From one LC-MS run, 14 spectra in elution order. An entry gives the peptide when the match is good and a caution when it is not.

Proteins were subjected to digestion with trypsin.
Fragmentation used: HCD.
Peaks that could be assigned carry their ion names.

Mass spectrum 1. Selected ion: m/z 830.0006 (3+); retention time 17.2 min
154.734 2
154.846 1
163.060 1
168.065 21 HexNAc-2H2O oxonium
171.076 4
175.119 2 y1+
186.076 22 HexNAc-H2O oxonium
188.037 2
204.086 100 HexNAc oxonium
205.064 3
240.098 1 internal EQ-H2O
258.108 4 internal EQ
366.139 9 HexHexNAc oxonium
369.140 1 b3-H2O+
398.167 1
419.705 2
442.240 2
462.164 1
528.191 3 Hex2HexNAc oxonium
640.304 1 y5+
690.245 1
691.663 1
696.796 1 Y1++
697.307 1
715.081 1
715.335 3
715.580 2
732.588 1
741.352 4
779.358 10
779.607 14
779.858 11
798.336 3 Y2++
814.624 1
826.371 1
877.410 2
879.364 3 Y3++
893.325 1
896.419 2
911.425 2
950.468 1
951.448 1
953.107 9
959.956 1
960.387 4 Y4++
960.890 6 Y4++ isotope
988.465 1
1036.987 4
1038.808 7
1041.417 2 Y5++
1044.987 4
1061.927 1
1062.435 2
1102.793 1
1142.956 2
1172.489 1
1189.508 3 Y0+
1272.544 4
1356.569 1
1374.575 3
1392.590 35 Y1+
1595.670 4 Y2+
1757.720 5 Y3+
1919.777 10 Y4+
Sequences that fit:
* EEQYN(+1298.48)STYR (0.90)
Explained intensity: 66%

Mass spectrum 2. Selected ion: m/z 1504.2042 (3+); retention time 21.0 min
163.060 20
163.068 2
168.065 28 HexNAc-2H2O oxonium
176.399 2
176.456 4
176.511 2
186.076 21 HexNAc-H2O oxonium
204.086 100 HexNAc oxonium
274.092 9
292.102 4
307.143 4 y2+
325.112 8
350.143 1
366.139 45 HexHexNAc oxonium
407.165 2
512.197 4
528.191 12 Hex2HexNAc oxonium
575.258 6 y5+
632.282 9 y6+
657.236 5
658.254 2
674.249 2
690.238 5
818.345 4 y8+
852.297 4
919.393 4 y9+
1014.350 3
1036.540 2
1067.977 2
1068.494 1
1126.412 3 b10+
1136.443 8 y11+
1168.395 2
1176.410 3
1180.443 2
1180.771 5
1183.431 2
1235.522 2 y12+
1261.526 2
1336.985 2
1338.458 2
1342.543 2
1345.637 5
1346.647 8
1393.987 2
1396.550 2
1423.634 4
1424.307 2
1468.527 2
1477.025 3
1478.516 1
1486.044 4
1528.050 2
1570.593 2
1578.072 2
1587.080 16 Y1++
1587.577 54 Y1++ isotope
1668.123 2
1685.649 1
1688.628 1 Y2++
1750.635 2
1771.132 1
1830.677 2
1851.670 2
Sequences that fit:
* NANGSYTC(+57.02)EEC(+57.02)DSSC(+57.02)VGC(+57.02)TGEGPGNC(+57.02)K with an N-glycan of about 1541 Da, composition not settled (0.90)

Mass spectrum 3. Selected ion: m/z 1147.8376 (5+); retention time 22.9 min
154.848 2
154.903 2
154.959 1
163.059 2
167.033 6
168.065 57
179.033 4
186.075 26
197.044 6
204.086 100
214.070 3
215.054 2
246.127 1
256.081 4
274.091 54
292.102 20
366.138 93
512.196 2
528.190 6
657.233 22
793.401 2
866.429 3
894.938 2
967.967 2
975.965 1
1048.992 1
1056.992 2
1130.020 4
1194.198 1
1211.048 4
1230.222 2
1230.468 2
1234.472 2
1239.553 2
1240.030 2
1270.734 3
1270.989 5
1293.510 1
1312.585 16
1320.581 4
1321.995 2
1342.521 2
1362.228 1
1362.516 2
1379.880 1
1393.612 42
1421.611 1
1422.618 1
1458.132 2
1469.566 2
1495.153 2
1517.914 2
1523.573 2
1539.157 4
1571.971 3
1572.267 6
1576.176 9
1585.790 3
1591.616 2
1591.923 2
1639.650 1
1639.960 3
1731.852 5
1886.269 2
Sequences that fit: unassigned

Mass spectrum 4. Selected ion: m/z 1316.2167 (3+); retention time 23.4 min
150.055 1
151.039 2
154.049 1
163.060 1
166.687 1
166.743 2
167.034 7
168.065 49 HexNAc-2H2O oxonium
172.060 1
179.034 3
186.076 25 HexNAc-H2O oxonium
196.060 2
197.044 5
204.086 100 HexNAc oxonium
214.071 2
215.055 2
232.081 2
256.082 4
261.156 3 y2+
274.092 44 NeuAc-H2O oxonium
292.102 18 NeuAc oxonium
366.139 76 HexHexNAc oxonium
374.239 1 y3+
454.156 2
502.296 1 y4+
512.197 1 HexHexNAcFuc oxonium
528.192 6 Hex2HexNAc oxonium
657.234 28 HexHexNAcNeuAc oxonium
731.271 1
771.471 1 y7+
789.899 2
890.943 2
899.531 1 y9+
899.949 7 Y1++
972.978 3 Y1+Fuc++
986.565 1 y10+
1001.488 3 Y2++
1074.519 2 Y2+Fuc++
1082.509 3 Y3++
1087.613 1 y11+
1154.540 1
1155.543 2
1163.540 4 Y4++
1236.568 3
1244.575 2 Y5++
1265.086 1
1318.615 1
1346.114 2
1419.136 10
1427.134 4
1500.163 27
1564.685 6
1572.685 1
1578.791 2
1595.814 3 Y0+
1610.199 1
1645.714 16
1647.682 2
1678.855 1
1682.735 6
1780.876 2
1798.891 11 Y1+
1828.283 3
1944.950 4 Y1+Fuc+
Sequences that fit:
* EAGN(+2350.83)HTSGAGLVQINK (0.90)
Explained intensity: 75%

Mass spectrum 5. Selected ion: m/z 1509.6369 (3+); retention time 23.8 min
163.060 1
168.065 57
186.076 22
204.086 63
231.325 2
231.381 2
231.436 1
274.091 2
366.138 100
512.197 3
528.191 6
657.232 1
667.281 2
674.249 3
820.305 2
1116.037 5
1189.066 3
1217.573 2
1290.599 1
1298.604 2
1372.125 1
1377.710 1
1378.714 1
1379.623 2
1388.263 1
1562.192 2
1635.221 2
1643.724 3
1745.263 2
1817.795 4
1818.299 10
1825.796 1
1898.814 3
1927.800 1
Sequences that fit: no reliable match

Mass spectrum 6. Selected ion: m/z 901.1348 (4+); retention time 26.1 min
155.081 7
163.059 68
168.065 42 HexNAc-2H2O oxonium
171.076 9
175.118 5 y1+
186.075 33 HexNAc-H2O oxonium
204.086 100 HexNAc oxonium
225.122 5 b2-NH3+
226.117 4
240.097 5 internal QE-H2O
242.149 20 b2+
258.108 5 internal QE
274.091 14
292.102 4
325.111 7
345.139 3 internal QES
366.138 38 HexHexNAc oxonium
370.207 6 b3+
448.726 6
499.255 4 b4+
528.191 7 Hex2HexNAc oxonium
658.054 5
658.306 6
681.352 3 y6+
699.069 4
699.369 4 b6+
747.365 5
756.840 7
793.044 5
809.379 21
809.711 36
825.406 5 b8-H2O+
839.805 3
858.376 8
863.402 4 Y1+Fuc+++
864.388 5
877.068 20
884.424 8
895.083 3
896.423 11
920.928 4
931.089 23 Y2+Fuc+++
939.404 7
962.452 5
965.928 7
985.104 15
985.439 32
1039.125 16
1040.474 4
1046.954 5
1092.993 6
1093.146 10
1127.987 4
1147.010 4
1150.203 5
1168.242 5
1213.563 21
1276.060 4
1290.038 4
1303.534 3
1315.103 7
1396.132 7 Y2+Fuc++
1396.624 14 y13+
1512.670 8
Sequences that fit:
* IQQESLGSAPLM(+15.99)GDDHPNASR, glycosylated (about 1362 Da of glycan, composition uncertain) (0.90)

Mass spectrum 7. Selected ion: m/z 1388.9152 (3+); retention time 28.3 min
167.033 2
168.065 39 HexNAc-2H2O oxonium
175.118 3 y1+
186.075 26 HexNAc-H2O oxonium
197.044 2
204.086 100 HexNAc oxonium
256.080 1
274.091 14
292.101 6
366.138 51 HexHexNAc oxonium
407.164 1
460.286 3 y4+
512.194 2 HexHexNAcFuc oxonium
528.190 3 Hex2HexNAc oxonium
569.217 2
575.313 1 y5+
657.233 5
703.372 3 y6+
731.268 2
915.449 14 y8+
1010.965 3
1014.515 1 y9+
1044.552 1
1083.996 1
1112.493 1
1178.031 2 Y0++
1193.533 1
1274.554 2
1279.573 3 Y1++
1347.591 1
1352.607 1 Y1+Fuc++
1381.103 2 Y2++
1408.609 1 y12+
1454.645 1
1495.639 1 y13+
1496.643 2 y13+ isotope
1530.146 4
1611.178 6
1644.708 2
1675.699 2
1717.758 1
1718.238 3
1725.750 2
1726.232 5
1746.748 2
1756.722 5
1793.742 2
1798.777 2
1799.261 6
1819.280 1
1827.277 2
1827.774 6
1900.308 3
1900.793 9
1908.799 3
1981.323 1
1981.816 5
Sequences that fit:
* GLTFQQNASSM(+15.99)C(+57.02)VPDQDTAIR with an N-glycan of about 1810 Da, composition not settled (0.90)

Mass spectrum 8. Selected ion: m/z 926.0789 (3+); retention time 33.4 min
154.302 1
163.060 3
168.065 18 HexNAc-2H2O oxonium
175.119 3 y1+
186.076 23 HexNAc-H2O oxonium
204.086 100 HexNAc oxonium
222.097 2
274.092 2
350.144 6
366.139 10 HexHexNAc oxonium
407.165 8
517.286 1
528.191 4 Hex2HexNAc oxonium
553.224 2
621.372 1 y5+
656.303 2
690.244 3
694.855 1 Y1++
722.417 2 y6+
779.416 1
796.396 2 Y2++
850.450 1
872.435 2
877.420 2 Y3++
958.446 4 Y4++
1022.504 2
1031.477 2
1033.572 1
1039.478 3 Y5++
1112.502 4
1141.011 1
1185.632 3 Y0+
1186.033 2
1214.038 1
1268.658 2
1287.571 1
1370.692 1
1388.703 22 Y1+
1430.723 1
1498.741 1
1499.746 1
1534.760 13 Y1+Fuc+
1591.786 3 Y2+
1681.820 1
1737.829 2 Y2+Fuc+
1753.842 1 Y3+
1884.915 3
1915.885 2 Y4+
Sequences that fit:
* SYNVTSVLFR, glycosylated (about 1591 Da of glycan, composition uncertain) (0.90)

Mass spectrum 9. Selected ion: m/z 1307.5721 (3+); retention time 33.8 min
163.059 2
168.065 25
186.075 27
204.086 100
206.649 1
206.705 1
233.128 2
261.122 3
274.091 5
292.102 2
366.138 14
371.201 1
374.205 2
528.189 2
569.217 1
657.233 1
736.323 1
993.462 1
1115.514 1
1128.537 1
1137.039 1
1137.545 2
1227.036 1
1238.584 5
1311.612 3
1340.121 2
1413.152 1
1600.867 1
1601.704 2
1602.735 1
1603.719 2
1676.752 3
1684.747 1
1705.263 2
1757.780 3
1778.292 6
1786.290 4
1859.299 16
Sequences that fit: not identified

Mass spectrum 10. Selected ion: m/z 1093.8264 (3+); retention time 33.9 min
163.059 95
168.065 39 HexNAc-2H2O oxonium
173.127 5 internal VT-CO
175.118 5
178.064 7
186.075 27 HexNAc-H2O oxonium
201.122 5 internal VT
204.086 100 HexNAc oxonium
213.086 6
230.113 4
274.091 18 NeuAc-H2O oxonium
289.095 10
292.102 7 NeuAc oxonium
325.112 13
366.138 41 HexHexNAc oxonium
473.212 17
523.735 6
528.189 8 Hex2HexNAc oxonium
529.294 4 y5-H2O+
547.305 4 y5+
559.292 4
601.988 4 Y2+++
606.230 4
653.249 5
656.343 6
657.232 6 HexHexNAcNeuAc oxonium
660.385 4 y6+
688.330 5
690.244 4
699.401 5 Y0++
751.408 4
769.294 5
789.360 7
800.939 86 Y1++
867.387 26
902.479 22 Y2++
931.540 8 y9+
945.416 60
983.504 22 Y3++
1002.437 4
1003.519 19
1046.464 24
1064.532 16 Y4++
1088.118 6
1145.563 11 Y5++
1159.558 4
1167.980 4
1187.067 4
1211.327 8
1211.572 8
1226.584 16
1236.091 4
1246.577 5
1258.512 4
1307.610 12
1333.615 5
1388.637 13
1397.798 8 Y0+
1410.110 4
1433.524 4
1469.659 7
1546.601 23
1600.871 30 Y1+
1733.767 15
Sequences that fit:
* VPGNVTAVLGETLK carrying about 1882 Da of N-glycan of unsettled composition (0.90)

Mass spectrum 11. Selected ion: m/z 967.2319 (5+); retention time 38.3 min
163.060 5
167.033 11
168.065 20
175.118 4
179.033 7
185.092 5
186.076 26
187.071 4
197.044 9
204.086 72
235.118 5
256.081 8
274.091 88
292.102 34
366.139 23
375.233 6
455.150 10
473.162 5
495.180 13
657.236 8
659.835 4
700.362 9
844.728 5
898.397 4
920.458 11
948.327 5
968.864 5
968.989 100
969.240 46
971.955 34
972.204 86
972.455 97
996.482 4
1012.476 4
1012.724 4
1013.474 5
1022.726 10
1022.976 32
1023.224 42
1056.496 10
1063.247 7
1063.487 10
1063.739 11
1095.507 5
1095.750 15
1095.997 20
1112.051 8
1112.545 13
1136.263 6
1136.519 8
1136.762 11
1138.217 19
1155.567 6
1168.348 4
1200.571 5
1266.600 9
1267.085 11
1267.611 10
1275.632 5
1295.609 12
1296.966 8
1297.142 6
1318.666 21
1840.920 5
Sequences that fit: no peptide assigned

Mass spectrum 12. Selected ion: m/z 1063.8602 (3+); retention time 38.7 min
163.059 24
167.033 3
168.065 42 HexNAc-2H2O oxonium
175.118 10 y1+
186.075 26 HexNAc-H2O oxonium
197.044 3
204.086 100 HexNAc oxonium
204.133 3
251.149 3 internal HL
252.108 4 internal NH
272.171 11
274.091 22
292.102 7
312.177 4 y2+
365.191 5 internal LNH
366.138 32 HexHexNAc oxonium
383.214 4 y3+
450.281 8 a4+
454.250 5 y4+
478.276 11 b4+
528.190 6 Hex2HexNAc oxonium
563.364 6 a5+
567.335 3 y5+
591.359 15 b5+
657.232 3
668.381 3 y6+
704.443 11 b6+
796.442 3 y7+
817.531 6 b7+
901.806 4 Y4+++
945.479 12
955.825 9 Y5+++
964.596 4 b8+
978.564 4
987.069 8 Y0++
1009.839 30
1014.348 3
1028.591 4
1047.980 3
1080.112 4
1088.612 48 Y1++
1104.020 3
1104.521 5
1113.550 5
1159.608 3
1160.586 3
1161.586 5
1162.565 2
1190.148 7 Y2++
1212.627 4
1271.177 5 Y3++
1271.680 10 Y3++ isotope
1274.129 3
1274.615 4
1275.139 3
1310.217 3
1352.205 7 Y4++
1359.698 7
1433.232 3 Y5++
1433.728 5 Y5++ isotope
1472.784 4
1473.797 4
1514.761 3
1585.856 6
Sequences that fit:
* ILNHLLLFVNQTLAAHR with an N-glycan of about 1216 Da, composition not settled (0.90)

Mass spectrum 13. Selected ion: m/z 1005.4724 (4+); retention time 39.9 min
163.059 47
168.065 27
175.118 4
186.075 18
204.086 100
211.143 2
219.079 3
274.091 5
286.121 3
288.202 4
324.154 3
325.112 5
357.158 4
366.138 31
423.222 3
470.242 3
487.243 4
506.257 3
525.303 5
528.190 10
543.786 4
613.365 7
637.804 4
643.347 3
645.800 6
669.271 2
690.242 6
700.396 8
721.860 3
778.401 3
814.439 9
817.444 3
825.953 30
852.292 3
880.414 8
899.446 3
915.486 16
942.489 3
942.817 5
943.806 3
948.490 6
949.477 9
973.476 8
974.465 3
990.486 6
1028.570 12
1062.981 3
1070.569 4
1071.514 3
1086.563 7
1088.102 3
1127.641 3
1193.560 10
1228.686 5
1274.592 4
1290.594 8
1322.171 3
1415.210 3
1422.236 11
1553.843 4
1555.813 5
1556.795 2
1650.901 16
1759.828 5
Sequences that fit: unknown

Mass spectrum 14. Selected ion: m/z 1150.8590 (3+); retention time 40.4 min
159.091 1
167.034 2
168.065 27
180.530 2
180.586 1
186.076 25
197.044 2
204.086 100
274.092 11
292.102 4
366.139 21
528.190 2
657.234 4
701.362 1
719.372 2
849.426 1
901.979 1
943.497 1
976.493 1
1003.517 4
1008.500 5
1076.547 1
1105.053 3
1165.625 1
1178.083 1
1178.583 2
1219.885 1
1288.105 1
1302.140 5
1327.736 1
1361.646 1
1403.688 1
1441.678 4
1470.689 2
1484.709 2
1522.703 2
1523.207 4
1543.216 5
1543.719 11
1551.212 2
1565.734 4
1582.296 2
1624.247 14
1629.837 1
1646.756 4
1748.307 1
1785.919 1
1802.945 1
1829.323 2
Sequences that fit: no peptide assigned